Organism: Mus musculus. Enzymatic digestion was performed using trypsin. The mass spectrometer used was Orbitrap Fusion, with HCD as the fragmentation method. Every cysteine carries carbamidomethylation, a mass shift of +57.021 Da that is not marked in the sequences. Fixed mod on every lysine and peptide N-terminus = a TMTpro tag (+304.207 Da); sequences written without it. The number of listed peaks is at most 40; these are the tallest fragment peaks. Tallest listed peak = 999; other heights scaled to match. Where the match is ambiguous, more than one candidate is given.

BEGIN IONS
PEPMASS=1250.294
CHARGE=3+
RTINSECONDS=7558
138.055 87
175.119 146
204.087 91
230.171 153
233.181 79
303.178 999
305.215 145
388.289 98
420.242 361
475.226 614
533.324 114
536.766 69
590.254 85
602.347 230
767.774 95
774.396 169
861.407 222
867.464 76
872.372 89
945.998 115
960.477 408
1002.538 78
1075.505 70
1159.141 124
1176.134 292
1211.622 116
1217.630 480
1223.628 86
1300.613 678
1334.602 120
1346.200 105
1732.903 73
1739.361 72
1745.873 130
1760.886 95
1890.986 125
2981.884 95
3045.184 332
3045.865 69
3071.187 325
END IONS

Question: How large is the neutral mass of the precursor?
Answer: Computed: 3747.860 Da. Method: (m/z − 1.00728) × 3.

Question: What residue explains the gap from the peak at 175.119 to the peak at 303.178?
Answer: The gap amounts to 128.059; the matching residue is glutamine (Q) at residue mass 128.059.

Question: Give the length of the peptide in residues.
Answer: 30 residues in total.

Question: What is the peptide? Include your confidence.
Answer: DLS(+79.97)GDSGTAEDLSLLSAKPQDVGTLDGDQR
Reliability: 99%

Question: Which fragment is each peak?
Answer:
ion	m/z
y1	175.119
y2	303.178
tag ion	305.215
b1	420.242
y4	475.226
b2	533.324
y5	590.254
b3-H3PO4	602.347
b5-H3PO4	774.396
y8	861.407
b5	872.372
y15++	945.998
y9	960.477
y16++	1002.538
y10	1075.505
y19++	1159.141
b18-H3PO4++	1176.134
precursor-H3PO4+++	1217.630
y12	1300.613
b11-H3PO4	1334.602
b21-H3PO4++	1346.200
y13	1732.903
b15-H3PO4	1760.886
y15	1890.986

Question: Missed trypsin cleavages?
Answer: No missed sites.

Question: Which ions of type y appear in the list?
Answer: y1, y2, y4, y5, y8, y9, y10, y12, y13, y15, y16 and y19.

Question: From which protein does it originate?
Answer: Opioid growth factor receptor (Ogfr, Q99PG2), residues 325 to 354.